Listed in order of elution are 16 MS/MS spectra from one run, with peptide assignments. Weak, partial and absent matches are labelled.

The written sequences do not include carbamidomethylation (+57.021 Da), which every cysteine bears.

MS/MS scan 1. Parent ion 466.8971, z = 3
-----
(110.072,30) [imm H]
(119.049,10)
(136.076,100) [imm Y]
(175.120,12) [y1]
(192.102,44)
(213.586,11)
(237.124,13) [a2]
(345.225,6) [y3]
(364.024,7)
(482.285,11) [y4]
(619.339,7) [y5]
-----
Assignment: YTSDLAEHHAVR, probability 90%
Mods: none
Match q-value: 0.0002
Residues the ladder does not order: Y1-E7, A10-V11

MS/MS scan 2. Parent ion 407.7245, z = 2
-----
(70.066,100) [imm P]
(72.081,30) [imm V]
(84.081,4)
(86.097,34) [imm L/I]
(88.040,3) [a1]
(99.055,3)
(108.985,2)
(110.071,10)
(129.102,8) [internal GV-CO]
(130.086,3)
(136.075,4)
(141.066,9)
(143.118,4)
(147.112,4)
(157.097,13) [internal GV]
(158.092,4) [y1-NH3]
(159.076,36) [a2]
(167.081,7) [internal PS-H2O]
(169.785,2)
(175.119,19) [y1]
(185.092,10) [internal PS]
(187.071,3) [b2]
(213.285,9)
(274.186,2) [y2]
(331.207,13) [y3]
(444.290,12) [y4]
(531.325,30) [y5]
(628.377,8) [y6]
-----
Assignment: DAPSIGVR, probability 99%
Mods: none
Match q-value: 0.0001
Residues the ladder does not order: D1-A2

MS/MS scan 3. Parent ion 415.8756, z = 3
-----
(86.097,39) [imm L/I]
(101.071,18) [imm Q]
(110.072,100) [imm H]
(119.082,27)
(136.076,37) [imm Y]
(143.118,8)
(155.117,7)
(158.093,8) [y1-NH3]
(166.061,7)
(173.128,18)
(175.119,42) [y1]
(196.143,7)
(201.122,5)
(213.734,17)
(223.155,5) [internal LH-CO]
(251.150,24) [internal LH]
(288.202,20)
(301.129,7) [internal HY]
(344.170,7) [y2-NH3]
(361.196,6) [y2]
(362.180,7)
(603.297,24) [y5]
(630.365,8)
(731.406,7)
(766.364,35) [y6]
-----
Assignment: TQLHYGGQWR, probability 90%
Mods: none
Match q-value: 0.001
Residues the ladder does not order: T1-H4, G6-Q8

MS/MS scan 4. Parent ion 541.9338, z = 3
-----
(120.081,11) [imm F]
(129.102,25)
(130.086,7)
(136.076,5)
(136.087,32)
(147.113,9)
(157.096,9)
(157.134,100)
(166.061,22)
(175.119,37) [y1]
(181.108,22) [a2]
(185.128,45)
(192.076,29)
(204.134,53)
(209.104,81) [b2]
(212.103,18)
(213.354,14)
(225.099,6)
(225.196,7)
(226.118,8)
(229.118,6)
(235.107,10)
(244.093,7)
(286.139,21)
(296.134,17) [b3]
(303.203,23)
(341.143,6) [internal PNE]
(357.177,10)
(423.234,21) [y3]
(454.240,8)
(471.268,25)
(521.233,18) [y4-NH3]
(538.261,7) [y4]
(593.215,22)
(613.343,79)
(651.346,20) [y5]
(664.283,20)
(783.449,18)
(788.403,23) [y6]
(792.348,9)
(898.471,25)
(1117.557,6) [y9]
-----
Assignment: AHSPNESLHLDTFR, probability 99%
Mods: none
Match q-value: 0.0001
Residues the ladder does not order: A1-H2, P4-N5, E6-L8, T12-F13
Looks chimeric with: ALDGIAAPQAR, charge 2, m/z 541.80; its peaks: 185.13 -> b2, 357.18 -> b4, 471.27 -> y4, 613.34 -> y6, 783.45 -> y8, 898.47 -> y9

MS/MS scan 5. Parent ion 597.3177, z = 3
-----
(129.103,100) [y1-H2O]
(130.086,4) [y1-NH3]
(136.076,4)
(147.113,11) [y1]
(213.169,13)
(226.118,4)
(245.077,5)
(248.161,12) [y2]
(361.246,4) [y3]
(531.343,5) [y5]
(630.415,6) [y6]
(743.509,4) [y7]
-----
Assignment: MKDEAGGDDKLVAVLTK, probability 90%
Mods: none
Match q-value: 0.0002
Residues the ladder does not order: M1-K10, A13-V14

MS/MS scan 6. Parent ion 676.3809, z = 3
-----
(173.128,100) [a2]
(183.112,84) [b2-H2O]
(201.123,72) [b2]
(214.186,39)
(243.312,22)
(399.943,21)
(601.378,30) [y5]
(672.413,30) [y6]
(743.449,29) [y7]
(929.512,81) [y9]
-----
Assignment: VTVSGIDKQAVGEAAANIRK, probability 90%
Mods: none
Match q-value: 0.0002
Residues the ladder does not order: V1-T2, V3-V11, G12-E13, A16-K20

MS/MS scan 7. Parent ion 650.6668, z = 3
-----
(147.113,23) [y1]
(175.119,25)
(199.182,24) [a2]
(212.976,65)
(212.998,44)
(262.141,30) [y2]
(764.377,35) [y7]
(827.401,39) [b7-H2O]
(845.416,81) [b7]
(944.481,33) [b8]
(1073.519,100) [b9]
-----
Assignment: LLDRDMTVELSDTAKDK, probability 90%
Mods: none
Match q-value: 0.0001
Residues the ladder does not order: L1-T7, S11-K15

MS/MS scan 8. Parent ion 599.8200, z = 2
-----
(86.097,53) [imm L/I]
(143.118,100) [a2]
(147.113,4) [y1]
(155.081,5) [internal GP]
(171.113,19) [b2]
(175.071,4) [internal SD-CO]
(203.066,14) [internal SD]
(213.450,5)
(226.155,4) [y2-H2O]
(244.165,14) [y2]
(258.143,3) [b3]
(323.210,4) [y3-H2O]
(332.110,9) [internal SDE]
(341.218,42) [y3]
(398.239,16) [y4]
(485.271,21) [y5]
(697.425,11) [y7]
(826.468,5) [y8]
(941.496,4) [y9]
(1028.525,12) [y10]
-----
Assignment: GLSDEVLSGPPK, probability 99%
Mods: none
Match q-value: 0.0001
Residues the ladder does not order: G1-L2, V6-L7

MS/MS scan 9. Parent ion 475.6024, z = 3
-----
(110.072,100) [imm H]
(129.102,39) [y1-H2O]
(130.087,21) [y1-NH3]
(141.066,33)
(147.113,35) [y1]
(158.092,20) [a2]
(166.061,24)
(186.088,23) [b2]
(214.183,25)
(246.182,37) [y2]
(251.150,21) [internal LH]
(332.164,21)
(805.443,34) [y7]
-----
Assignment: ANAILHPYAIDVK, probability 90%
Mods: none
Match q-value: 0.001
Residues the ladder does not order: A1-N2, A3-H6, P7-D11

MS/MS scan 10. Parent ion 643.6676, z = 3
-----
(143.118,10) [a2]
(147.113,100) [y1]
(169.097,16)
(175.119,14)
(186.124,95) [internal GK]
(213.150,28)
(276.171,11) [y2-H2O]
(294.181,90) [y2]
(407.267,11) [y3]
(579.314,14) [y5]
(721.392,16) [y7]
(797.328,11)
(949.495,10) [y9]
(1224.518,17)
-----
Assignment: LGKFENGPHDLAAGDIFK, probability 90%
Mods: none
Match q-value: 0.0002
Residues the ladder does not order: L1-H9, D10-L11, G14-D15

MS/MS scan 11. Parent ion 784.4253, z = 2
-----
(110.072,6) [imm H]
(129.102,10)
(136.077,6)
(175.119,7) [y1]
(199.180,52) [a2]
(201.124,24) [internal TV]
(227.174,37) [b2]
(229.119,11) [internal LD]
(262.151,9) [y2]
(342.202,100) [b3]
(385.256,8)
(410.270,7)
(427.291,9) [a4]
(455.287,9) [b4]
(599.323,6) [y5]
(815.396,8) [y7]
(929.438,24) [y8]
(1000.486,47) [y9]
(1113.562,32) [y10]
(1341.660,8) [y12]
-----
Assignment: LLDILANSEHTVSR, probability 99%
Mods: none
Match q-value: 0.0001
Residues the ladder does not order: S8-E9, H10-V12

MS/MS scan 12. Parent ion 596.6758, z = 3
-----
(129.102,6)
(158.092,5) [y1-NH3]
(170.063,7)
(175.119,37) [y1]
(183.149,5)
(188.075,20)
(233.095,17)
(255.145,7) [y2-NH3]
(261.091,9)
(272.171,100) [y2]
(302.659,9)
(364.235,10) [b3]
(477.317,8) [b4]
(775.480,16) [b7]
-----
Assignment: IIHLINAVGSVVNADPR, probability 90%
Mods: none
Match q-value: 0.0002
Residues the ladder does not order: I1-H3, I5-A7, V8-D15

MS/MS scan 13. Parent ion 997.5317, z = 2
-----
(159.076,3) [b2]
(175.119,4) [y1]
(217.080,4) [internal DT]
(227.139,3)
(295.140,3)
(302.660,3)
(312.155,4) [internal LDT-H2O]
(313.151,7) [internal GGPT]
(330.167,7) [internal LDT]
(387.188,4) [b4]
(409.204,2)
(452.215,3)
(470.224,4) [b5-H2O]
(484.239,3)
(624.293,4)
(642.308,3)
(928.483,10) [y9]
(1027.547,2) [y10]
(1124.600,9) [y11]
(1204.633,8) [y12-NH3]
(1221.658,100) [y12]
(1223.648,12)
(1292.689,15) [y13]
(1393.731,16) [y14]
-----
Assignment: SALDTLTAPPVGGPTLAQER, probability 90%
Mods: none
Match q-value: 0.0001
Residues the ladder does not order: S1-A2, L3-D4, T5-L6, G12-E19

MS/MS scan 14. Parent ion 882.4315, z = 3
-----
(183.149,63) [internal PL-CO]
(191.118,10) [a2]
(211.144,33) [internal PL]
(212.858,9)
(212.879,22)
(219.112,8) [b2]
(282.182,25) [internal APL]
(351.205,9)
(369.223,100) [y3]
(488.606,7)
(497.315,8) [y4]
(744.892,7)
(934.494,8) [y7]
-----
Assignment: FAPLASAFGEIECNGFWNHKPPR, probability 60%

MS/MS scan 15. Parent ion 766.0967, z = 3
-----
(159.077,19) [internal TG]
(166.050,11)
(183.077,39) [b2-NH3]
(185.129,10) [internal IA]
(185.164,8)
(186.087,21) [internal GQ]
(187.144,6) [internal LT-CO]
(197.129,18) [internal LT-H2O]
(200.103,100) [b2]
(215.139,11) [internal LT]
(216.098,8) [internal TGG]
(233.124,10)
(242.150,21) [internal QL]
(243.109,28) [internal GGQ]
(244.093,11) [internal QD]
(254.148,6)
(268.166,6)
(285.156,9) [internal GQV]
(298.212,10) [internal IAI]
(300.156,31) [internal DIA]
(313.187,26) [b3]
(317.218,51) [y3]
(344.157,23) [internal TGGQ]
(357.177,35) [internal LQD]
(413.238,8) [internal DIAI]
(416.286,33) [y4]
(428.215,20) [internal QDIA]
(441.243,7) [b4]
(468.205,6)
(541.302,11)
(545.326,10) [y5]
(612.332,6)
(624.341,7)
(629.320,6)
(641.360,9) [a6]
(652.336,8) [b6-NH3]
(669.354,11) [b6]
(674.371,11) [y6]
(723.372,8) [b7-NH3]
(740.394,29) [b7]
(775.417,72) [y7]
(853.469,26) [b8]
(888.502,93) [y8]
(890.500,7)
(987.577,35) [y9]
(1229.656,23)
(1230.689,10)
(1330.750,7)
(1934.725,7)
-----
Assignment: AQLQDIAILTGGQVITEEVGLK, probability 99%
Mods: none
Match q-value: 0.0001
Residues the ladder does not order: A1-Q2, D5-I6, L9-Q13, G20-K22

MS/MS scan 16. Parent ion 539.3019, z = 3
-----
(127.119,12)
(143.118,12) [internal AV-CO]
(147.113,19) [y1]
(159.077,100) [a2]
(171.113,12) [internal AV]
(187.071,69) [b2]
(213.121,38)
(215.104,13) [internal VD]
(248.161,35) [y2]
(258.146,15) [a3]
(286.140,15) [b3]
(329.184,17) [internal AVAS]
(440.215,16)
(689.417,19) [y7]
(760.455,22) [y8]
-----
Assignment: DAVDAITAVASAVALTK, probability 90%
Mods: none
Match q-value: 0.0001
Residues the ladder does not order: D1-A2, D4-V9, S11-L15

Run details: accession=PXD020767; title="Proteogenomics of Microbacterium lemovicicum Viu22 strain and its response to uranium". Biological source: Microbacterium sp. LEw-1055. Sample conditions: strain: Viu22. The digest was prepared with trypsin. Spectra were acquired on Q Exactive HF.